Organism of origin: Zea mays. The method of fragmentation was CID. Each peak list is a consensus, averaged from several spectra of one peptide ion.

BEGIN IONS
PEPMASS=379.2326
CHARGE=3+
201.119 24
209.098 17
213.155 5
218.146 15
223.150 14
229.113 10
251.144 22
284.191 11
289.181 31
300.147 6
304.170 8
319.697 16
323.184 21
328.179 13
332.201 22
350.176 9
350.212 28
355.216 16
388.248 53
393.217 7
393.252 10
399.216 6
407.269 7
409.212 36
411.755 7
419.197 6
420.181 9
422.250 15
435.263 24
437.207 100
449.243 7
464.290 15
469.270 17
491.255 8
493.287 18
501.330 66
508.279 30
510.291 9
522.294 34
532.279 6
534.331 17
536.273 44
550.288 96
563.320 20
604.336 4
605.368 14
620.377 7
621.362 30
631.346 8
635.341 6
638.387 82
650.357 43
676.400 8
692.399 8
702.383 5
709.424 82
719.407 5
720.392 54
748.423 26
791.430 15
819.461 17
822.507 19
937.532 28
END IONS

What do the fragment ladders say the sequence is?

Neutral precursor mass: 1134.676 Da, from m/z 379.2326 at charge 3+.

y ions read from the C-terminal end; the starting point is water plus a proton (19.018):
y2 218.146: +199.128 = maybe A + K; order not shown
y3 289.181: +71.035 = A
y4 388.248: +99.067 = V
y5 501.330: +113.082 = L/I
y6 638.387: +137.057 = H
y7 709.424: +71.037 = A
y8 822.507: +113.083 = L/I
y9 937.532: +115.025 = D
MH+ exceeds the last y ion by 198.15, corresponding to possibly V + V

b series, reading in from the N-terminus, initial value a proton (1.007):
b? 635.341: +634.334 = residues not identified by this step
b? 748.423: +113.082 = L/I

Sequence with mass gaps: [198.15 Da]DLAHLVA[199.128 Da]. Leu and Ile weigh the same, so both are written L.

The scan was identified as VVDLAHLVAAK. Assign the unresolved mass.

VV accounts for the 198.15 gap (calc. 198.137).
AK accounts for the 199.128 gap (calc. 199.132).
Peptide mass: 1134.676 Da (calculated).

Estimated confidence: 0.99
Ions assigned: 201.12: y2-NH3+ | 218.15: y2+ | 284.19: internal LVA | 289.18: y3+ | 300.15: internal DLA | 319.70: y6++ | 328.18: internal VDL | 350.21: internal HLV | 355.22: y7++ | 388.25: y4+ | 399.22: internal VDLA | 411.76: y8++ | 435.26: internal LAHL | 437.21: internal DLAH | 469.27: y9++ | 501.33: y5+ | 510.29: y10-NH3++ | 621.36: y6-NH3+ | 635.34: b6+ | 638.39: y6+ | 692.40: y7-NH3+ | 709.42: y7+ | 748.42: b7+ | 822.51: y8+ | 937.53: y9+